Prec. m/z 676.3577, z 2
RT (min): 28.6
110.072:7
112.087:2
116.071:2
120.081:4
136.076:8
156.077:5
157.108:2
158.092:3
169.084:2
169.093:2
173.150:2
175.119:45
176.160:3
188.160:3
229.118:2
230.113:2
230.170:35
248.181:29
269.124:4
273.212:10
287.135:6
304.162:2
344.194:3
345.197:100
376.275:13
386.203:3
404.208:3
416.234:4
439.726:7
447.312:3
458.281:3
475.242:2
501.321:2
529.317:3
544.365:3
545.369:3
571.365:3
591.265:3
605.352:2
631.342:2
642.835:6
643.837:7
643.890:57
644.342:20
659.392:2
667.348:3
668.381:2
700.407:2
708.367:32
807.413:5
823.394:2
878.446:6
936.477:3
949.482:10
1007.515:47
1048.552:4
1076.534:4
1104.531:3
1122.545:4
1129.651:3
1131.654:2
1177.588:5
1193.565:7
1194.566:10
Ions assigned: 175.119 [y1 +R], 304.162 [y2 +E], 708.367 [y6], 823.394 [y7 +D], 936.477 [y8 +L], 1007.515 [y9 +A], 345.197 [b1 +(tmt)-N(deam)], 416.234 [b2 +A], 529.317 [b3 +L], 644.342 [b4 +D], 807.413 [b5 +Y], 878.446 [b6 +A], 949.482 [b7 +A], 1048.552 [b8 +V], 1177.588 [b9 +E], 157.108 [y1-H2O], 158.092 [y1-NH3], 287.135 [y2-NH3], 386.203 [y3-NH3], 501.321 [a3], 667.348 [p-H2O^2], 229.118 [int(LD)], 112.087 [immonium R-NH3], 136.076 [immonium Y], 230.170 [cleaved tag]
Possible sequences:
1) (tmt)-N(deam)ALDYAAVER (confidence 99%)
Mods: a TMT 6/10/11-plex tag on the N-terminus and deamidation on N1 | Molecular formula: C56[13C]4H95N14[15N]O20 | Calculated monoisotopic mass: 1350.6982 Da | Error: +1.9 ppm | Source protein: 4-alpha-glucanotransferase (malQ, A0A6P1ZKN4) | Residues: 98-107 | Organism: Oceanidesulfovibrio marinus | Neutral mass: 1350.701 Da

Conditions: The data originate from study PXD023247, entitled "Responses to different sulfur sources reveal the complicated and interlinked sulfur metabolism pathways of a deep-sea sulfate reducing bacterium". Material from Oceanidesulfovibrio marinus was analysed. Experimental condition: run type: fraction series; strain: CS1; material: cells. Protein digestion was performed with trypsin. The peptide ions were fragmented by HCD; the mass spectrometer was Q Exactive Plus.